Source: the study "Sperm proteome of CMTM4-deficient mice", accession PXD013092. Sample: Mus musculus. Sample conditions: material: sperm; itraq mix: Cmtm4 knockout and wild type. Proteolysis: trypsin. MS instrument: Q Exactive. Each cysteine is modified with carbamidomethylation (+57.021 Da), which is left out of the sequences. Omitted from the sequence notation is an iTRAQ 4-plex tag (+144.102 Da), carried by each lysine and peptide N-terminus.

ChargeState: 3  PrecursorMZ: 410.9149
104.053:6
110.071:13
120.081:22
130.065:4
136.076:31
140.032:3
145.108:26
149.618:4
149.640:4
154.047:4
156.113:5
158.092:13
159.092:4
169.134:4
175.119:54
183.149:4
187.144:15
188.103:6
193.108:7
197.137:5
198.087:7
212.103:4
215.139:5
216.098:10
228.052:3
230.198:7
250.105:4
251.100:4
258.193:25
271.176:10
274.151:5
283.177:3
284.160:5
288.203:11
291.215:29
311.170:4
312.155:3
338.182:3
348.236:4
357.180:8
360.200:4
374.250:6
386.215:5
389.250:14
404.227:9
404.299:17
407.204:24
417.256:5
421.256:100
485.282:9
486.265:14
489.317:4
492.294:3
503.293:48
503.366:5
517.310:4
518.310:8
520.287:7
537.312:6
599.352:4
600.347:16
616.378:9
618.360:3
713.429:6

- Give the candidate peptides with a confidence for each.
  LYPPLNTIR
Confidence: 99%

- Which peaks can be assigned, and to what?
  175.119 y(1)+
288.203 y(2)+
389.250 y(3)+
503.293 y(4)+
616.378 y(5)+
713.429 y(6)+
258.193 b(1)+
421.256 b(2)+
518.310 b(3)+
158.092 y(1)-NH3+
271.176 y(2)-NH3+
485.282 y(4)-H2O+
486.265 y(4)-NH3+
599.352 y(5)-NH3+
230.198 a(1)+
187.144 internal-TI-CO
188.103 internal-NT-CO
198.087 internal-NT-H2O
215.139 internal-TI
216.098 internal-NT
136.076 imm Y
145.108 tag ion

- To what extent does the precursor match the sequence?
  -2.0 ppm, based on a calculated m/z of 410.9157.

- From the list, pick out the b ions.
  b1, b2 and b3.